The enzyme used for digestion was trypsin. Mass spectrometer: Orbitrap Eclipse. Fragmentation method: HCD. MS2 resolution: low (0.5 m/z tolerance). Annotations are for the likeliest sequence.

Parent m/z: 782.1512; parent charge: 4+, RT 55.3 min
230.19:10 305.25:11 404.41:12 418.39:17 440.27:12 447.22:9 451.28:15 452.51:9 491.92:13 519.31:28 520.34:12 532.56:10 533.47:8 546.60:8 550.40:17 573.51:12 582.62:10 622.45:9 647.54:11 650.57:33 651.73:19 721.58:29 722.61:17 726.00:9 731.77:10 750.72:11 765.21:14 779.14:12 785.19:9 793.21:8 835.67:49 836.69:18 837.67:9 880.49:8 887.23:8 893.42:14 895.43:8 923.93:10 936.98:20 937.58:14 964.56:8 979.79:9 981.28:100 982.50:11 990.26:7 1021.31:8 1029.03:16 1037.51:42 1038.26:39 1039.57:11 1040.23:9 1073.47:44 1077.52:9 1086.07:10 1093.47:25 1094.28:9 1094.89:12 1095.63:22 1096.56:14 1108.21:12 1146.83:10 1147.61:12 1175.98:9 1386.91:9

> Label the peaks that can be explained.
1037.51: y17 2+ | 404.41: b1 +(tmtpro)-V | 519.31: b2 +D | 650.57: b3 +M | 721.58: b4 +A | 835.67: b5 +N | 964.56: b6-H2O | 622.45: a3 | 893.42: y14 2+ or y7-NH3 | 520.34: b2 13C | 722.61: b4 13C | 836.69: b5 13C

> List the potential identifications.
#1 (tmtpro)-VDMANFAISSIRPHLMQQSVEYER (99%)